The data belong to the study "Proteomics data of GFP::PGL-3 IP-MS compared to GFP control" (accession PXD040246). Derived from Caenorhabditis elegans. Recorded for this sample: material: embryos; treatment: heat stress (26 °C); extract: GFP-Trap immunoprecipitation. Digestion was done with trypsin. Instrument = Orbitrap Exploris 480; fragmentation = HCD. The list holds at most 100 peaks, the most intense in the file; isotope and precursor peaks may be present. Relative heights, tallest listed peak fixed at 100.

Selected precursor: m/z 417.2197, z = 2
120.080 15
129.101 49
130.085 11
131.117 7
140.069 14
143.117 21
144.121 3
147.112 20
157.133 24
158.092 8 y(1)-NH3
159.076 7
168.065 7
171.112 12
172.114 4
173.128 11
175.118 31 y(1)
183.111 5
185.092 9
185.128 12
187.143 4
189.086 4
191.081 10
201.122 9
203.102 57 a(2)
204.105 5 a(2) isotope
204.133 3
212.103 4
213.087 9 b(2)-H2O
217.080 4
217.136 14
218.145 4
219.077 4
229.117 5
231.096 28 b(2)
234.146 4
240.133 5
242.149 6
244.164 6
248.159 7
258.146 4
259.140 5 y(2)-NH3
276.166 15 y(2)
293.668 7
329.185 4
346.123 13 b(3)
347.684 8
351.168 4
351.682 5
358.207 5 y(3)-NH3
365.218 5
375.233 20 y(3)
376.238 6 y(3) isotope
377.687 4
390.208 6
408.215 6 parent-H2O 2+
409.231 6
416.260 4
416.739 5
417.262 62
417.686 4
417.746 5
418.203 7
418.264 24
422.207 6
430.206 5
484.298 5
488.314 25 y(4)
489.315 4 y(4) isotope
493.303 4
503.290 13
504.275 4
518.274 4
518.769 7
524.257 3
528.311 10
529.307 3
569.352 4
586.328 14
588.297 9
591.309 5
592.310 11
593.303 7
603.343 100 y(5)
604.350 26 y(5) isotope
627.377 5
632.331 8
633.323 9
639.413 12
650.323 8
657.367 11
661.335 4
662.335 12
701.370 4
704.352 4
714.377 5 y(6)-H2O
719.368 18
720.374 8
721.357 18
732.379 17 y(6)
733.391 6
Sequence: TEDLVTR
Est. probability: 0.99
Not ruled out: n/a
Modifications: none
Formula: C34H60N10O14
Monoisotopic mass: 832.4290 Da
Error: -5.0 ppm
Matched intensity: 35%
Cleavages seen: 6 of 6
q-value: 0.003
Observed mass: 832.425 Da
Residues the ladder does not order: none